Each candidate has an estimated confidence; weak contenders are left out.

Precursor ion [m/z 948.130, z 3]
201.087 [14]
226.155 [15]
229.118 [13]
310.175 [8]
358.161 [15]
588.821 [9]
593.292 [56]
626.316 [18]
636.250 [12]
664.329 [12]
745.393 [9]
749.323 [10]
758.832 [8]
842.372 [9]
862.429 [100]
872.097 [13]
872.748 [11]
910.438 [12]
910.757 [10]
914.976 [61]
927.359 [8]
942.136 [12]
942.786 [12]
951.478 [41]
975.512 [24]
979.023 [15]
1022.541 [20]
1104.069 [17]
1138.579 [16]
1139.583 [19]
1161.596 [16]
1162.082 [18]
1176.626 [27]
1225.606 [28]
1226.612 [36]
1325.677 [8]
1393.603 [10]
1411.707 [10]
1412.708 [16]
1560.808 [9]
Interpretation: IDEYDYSKPLEGQQPKPLDQHWR
ID confidence: secure
Bonds covered: 10 of 22; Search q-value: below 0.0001; Species: Nasonia vitripennis; Order not shown by the fragments: Y4-D5, P9-Q14, P15-K16, P17-D19, Q20-R23
Peak assignments: 229.12 (b2), 358.16 (b3), 588.82 (y9 2+), 626.32 (y4), 636.25 (b5), 872.10 (y21 3+), 910.44 (y22 3+), 914.98 (y15 2+), 951.48 (y7), 979.02 (y16 2+), 1022.54 (y17 2+), 1104.07 (y18 2+), 1176.63 (y9), 1393.60 (b12-NH3)
Apparently also in the isolation window: AEISC(cam)HDNKDGTVSVSYLPTAPGEYK, 3+, precursor 946.78. Ions: 201.09 (b2), 310.18 (y2), 593.29 (y5), 664.33 (y6), 862.43 (y8), 927.36 (b8), 975.51 (y9), 1138.58 (y10), 1225.61 (y11), 1411.71 (y13)

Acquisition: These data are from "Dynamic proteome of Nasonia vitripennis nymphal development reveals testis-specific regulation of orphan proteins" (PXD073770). The material is from Nasonia vitripennis. Digestion enzyme: trypsin. Measurements were performed with Q Exactive HF as the instrument.